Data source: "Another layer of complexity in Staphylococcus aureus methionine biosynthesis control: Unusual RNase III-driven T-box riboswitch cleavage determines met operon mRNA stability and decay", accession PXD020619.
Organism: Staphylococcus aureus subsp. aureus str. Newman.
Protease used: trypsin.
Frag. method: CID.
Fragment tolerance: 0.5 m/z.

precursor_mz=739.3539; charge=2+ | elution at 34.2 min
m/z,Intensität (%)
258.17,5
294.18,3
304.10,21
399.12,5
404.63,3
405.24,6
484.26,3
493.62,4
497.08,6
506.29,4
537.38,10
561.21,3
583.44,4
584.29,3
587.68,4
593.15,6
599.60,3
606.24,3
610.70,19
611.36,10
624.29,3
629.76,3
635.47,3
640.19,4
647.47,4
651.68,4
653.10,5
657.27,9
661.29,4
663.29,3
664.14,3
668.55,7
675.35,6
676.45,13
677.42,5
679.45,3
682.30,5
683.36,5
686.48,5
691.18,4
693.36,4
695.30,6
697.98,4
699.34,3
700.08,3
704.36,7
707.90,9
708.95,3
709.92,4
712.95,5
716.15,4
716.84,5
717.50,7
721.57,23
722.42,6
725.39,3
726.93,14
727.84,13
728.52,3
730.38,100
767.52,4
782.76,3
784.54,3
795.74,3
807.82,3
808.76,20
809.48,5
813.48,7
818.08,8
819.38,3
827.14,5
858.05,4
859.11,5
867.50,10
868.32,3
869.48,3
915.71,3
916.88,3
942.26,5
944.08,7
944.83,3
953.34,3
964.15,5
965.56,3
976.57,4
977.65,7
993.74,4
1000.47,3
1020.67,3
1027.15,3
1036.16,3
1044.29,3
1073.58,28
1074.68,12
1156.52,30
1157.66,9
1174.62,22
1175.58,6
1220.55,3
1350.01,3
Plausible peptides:
1. EKFPYHGLSDER - 99%
PTMs: none; Formula: C66H96N18O21; Monoisotopic mass: 1476.6997 Da; Intensity explained: 44%; Bond coverage: 7 of 11; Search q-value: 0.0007; Order taken from the database: E1-K2, G7-L8, S9-D10, E11-R12
Peaks accounted for: b2 (258.17), y2 (304.10), b3 (405.24), b4-H2O (484.26), y4 (506.29), y9++ (537.38), y10++ (610.70), b5-H2O (647.47), y6 (676.45), y6 iso1 (677.42), precursor-H2O++ (730.38), b6-H2O (784.54), y7 (813.48), y8 (976.57), y9 (1073.58), y9 iso1 (1074.68), b10-H2O (1156.52), b10-H2O iso1 (1157.66), b10 (1174.62), b10 iso1 (1175.58), y10 (1220.55)